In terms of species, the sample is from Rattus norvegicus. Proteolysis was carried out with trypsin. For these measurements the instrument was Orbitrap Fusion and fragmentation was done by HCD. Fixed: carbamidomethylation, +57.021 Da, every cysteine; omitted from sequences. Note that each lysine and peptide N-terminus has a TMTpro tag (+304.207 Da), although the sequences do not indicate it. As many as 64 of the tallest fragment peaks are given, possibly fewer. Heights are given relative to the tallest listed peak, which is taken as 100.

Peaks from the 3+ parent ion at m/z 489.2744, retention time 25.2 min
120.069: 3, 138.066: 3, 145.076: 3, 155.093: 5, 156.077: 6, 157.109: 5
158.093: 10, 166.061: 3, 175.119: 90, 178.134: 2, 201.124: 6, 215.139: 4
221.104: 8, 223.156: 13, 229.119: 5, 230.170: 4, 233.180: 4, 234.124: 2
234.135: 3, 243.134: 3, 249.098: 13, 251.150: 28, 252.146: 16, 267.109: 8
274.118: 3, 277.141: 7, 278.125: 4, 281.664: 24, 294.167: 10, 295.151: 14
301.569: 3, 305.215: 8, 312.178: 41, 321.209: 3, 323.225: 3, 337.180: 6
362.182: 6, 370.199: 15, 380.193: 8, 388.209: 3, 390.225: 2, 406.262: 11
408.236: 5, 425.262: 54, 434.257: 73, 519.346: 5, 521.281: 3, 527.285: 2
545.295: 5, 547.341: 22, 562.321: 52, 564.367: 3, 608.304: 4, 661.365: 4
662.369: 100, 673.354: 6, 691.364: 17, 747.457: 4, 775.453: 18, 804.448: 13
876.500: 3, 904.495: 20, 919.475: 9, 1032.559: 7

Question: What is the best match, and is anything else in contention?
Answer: EIDLEHLHR [99%]

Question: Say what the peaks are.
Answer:
- 175.119: y1
- 312.178: y2
- 425.262: y3
- 562.321: y4
- 281.664: y4^2+
- 691.364: y5
- 804.448: y6
- 919.475: y7
- 1032.559: y8
- 434.257: b1
- 547.341: b2
- 662.369: b3
- 775.453: b4
- 904.495: b5
- 521.281: b6^2+
- 157.109: y1-18
- 158.093: y1-17
- 294.167: y2-18
- 295.151: y2-17
- 408.236: y3-17
- 545.295: y4-17
- 673.354: y5-18
- 337.180: y5-18^2+
- 406.262: a1
- 519.346: a2
- 747.457: a4
- 876.500: a5
- 201.124: internal ID-28
- 215.139: internal LE-28
- 223.156: internal HL-28
- 229.119: internal ID
- 243.134: internal LE
- 249.098: internal EH-18
- 251.150: internal HL
- 267.109: internal EH
- 362.182: internal LEH-18
- 380.193: internal LEH
- 388.209: internal HLH
- 305.215: whole tag

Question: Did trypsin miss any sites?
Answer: No, none.

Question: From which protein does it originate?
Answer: Glutamate receptor ionotropic, delta-2 (Grid2, Q63226), residues 871 to 879.

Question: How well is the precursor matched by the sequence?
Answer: A theoretical m/z of 489.2743 puts the error at +0.3 ppm.